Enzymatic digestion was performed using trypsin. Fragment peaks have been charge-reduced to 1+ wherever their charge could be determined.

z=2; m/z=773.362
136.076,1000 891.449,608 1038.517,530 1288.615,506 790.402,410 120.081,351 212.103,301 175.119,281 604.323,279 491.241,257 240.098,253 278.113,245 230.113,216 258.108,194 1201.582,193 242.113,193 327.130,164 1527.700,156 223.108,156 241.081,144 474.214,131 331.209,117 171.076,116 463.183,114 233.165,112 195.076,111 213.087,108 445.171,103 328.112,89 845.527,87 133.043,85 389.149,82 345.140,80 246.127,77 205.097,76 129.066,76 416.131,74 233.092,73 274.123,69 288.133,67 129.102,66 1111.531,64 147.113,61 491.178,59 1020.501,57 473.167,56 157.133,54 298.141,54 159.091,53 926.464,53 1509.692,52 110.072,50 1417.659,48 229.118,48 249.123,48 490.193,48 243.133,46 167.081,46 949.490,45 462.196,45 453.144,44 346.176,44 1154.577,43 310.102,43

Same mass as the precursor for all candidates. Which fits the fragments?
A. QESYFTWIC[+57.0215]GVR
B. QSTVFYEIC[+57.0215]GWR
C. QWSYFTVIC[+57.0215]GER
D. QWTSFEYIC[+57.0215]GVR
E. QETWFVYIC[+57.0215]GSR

Answer A: QESYFTWIC[+57.0215]GVR. Compare the matched b and y ions: 12 for A, 2 for B, 3 for C, 5 for D and 4 for E.

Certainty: confident, 99%
Interpreted peaks: 175.119 y(1), 331.209 y(3), 491.241 y(4), 604.323 y(5), 790.402 y(6), 891.449 y(7), 1038.517 y(8), 1201.582 y(9), 1288.615 y(10), 1417.659 y(11), 258.108 b(2), 345.140 b(3), 474.214 y(4)-17, 1020.501 y(8)-18, 240.098 b(2)-18, 241.081 b(2)-17, 327.130 b(3)-18, 328.112 b(3)-17, 490.193 b(4)-18, 491.178 b(4)-17, 230.113 a(2), 246.127 IC[+57.0215]-28 internal, 249.123 FT internal, 274.123 IC[+57.0215] internal, 288.133 TW internal, 120.081 imm(F), 133.043 imm(C(cam)), 136.076 imm(Y), 159.091 imm(W)